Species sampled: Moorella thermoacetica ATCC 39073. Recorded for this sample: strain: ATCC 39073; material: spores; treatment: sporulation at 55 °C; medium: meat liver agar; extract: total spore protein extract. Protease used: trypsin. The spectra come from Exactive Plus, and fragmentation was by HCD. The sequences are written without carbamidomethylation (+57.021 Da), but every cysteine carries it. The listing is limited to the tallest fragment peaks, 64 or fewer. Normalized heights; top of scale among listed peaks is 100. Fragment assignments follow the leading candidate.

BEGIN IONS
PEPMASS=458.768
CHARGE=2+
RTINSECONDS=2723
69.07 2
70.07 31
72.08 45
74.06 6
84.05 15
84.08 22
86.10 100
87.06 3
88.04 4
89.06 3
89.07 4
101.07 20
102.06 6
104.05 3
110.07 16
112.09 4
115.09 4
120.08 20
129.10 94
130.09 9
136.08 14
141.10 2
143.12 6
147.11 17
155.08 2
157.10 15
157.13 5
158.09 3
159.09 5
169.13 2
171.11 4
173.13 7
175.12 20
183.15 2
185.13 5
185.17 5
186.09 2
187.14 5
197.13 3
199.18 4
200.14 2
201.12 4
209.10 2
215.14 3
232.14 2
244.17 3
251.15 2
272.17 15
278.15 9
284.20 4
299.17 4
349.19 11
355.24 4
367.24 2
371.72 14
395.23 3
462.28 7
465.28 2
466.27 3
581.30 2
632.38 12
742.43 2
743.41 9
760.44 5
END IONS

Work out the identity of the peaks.
86.10  Imm-L/I
129.10  a2
72.08  Imm-V
84.08  Imm-K-17
101.07  Imm-Q
147.11  y1
157.10  b2
84.05  Imm-Q-17
632.38  y6
349.19  y3
743.41  y7-17
130.09  y1-17
278.15  y2
462.28  y4
143.12  int GI-28
760.44  y7
157.13  int LA-28
185.13  int LA
171.11  int GI
355.24  int GILA
284.20  int GIL
299.17  int QGI
104.05  Imm-M
158.09  int QG-28
186.09  int QG

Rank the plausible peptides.
1. GVQGILAMK (prob. 99%)

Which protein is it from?
Bifunctional NAD(P)H-hydrate repair enzyme Nnr (nnr, Q2RGI2), residues 290 to 298 (shared; other genes: 1).

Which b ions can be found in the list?
b2.

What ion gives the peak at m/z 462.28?
It is y4 at m/z 462.28: the last 4 residues (LAMK), charge 1+.

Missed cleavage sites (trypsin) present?
None.